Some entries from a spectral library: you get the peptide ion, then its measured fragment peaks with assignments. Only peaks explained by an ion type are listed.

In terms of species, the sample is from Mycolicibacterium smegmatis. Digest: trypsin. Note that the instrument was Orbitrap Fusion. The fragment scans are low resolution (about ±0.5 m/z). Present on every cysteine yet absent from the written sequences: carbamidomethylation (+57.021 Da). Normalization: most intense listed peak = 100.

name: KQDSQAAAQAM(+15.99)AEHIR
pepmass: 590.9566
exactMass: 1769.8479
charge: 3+
Mz: [129.09,158.01,175.18,239.15,257.03,365.41,400.61,425.26,438.25,554.38,625.34,626.28,658.27,659.21,729.28,772.43,800.39,843.46,953.48,954.46,971.59,1042.49,1184.69]
height: [79,16,100,18,39,45,30,53,39,56,78,16,56,25,76,56,24,55,15,21,20,18,18]
assignment: ["b2++","y1-NH3","y1","b2-H2O","b2","b7++","b8++","y3","y12+++","y4","y5","y5 M+1","b6","b6 M+1","b7","y6","b8","y7","y8-H2O","y8-NH3","y8","y9","y11"]
P(correct): 99%

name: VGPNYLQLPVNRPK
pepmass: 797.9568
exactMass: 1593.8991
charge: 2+
Mz: [136.15,147.12,227.17,244.19,351.12,514.30,531.14,644.42,693.36,710.45,711.46,719.87,748.46,789.76,823.56,824.54,934.61,951.53,952.59,1064.67,1065.65,1227.69,1324.76]
height: [6,6,11,7,6,16,12,12,13,100,37,9,27,9,57,8,9,56,20,36,17,17,6]
assignment: ["immonium Y","y1","y2-NH3","y2","b4-NH3","y4","b5","b6","y6-NH3","y6","y6 M+1","y12++","y13++","parent-NH3++","y7","y7 M+1","y8-NH3","y8","y8 M+1","y9","y9 M+1","y10","y11-NH3"]
P(correct): 99%